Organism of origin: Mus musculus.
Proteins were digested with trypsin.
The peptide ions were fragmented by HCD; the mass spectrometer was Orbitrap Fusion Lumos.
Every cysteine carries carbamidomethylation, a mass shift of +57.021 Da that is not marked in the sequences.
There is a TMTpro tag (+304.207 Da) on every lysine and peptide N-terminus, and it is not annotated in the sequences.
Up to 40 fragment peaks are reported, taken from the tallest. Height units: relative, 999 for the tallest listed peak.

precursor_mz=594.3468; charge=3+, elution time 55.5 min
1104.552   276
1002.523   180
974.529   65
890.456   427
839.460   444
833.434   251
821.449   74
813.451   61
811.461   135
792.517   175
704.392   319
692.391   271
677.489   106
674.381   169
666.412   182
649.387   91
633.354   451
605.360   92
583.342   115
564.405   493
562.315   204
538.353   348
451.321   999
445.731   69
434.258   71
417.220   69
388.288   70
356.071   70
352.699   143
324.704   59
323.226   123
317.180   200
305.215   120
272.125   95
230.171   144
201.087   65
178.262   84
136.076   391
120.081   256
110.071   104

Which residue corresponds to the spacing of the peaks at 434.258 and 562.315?
With a residue mass of 128.059, glutamine (Q) matches the gap of 128.057.

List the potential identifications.
  EQAAEGVDLIK 0.99

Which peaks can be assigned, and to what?
  451.321 y1
  564.405 y2
  677.489 y3
  792.517 y4
  434.258 b1
  562.315 b2
  633.354 b3
  704.392 b4
  833.434 b5
  890.456 b6
  1104.552 b8
  605.360 a3
  201.087 internal AE
  272.125 internal AAE
  305.215 whole tag

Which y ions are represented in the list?
y1, y2, y3 and y4.

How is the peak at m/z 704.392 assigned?
Ion: b4. m/z: 704.392. Corresponds to the first 4 residues (EQAA), charge 1+.